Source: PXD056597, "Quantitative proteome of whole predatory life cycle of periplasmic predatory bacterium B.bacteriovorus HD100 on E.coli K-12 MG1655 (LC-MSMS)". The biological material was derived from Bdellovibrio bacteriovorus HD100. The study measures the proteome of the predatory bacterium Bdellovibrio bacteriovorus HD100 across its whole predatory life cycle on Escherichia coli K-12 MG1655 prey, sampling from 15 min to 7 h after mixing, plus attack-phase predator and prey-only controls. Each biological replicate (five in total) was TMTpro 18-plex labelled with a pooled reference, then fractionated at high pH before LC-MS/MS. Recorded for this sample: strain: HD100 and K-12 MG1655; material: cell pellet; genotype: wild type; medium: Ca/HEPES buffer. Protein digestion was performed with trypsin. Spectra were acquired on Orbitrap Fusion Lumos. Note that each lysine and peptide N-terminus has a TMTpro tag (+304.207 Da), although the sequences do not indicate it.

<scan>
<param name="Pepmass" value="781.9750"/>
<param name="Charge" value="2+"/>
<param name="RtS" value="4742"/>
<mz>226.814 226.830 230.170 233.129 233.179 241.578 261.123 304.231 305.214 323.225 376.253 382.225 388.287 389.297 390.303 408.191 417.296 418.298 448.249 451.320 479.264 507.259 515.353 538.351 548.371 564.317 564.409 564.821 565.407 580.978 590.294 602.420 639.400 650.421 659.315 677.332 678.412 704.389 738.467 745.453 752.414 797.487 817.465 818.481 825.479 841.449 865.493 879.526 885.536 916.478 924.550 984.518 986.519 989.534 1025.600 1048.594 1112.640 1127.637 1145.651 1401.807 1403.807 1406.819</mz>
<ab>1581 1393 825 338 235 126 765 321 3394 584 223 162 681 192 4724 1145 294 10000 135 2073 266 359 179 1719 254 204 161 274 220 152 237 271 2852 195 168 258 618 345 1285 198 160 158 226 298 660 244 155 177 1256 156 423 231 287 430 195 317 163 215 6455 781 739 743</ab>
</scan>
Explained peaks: 451.320 (y1 +K), 538.351 (y2 +S), 639.400 (y3 +T), 738.467 (y4 +V), 885.536 (y5 +F), 1048.594 (y6 +Y), 1145.651 (y7 +P), 418.298 (b1 +I), 515.353 (b2 +P), 678.412 (b3 +Y), 825.479 (b4 +F), 924.550 (b5 +V), 1025.600 (b6 +T), 1112.640 (b7 +S), 1127.637 (y7-H2O), 564.821 (y7-NH3²⁺), 390.303 (a1), 650.421 (a3), 797.487 (a4), 233.129 (internal PY-CO), 261.123 (internal PY), 408.191 (internal PYF), 507.259 (internal PYFV), 305.214 (intact tag)
Peptide call: IPYFVTSK (confidence 0.99)
Mods: only the fixed ones | Elemental formula: C63[13C]14H121N11[15N]4O18 | Intensity explained: 74% | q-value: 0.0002 | Neutral mass: 1561.935 Da | Residues the ladder does not order: none